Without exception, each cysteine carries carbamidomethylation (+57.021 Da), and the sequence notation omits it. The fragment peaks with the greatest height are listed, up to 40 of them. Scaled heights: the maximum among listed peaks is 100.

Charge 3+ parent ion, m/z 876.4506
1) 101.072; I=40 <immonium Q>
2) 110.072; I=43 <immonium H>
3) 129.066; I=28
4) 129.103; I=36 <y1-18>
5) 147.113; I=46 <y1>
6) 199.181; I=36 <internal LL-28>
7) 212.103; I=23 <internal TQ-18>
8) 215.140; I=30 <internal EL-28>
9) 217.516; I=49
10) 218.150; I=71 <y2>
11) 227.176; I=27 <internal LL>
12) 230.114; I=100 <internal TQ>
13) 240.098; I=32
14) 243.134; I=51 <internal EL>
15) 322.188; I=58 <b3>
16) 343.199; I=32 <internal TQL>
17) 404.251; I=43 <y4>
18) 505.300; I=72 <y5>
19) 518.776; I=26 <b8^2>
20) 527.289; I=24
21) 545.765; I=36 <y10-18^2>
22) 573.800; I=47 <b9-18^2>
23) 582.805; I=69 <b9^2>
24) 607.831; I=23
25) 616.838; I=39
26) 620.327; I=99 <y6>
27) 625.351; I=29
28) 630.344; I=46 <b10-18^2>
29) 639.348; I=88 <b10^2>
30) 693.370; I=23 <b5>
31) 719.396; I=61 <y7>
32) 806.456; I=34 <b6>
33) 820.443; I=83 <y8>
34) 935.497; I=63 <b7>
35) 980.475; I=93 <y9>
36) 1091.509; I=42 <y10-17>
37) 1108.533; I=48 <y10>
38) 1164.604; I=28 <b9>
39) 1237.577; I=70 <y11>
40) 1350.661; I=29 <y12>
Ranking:
#1 ALHK[GG]ELETQLLEQCTVDTSVAK [99%]
Calculated monoisotopic mass: 2626.3272 Da
Explained intensity: 88%
Bonds covered: 17 of 21
Neutral mass: 2626.330 Da
Order not fixed by the main ion series: A1-H3, K4-E5, S19-V20

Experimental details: The origin of the sample is Homo sapiens. Sample conditions: strain: U2OS; material: cells; treatment: MG132 (proteasome inhibitor); dose: 10 µM; time: 4 h; medium: DMEM with 10% fetal bovine serum; extract: diGly (K-ε-GG) antibody enrichment; fraction: pool P1. Peptides were produced with trypsin as the protease. Instrument: Q Exactive; fragmentation: HCD.